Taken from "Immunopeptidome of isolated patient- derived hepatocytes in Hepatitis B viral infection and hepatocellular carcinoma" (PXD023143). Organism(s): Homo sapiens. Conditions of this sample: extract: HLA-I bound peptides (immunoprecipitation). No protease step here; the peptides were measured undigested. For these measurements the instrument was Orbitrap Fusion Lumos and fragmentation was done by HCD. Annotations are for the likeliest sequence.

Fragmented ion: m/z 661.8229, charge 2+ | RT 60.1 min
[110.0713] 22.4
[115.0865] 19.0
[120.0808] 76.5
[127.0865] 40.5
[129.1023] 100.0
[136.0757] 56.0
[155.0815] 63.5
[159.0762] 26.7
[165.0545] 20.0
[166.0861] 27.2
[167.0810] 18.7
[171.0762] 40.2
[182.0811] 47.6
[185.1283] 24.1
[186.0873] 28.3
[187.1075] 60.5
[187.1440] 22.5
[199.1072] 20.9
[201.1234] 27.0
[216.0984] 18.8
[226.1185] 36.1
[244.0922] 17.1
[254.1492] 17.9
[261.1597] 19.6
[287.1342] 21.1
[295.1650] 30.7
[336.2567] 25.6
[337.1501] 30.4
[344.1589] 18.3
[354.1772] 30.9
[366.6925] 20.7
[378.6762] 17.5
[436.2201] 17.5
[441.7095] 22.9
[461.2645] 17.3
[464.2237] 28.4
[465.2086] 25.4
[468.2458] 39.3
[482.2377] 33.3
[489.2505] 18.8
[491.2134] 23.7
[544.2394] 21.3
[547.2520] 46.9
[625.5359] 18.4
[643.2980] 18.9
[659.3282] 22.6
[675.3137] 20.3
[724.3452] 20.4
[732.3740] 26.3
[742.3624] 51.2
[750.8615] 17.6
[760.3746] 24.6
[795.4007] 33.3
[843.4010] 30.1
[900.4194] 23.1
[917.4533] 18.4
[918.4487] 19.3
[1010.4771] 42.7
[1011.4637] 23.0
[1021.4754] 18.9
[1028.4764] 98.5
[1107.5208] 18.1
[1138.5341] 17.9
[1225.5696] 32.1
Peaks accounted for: y1 +Y = 182.08 | y2 +I = 295.17 | b2 +QP = 226.12 | b3 +Q = 354.18 | b4 +Q = 482.24 | b7 +PYT = 843.40 | b8 +G = 900.42 | b9 +Q = 1028.48 | b3-NH3 = 337.15 | b4-H2O = 464.22 | b4-NH3 = 465.21 | b6-H2O = 724.35 | b9-H2O = 1010.48 | b9-NH3 = 1011.46 | int. TGQ = 287.13 | int. PYTGQ = 547.25 | Imm-Y = 136.08
Suggested sequence: QPQQPYTGQIY
Confidence: near certain, 99%
Molecular formula: C60H87N15O19
Calculated mass: 1321.6303 Da
Bonds covered: 7 of 10
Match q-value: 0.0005
Protein: Protein YIPF5 (YIPF5, Q969M3)
Position in protein: 57-67
Neutral mass: 1321.631 Da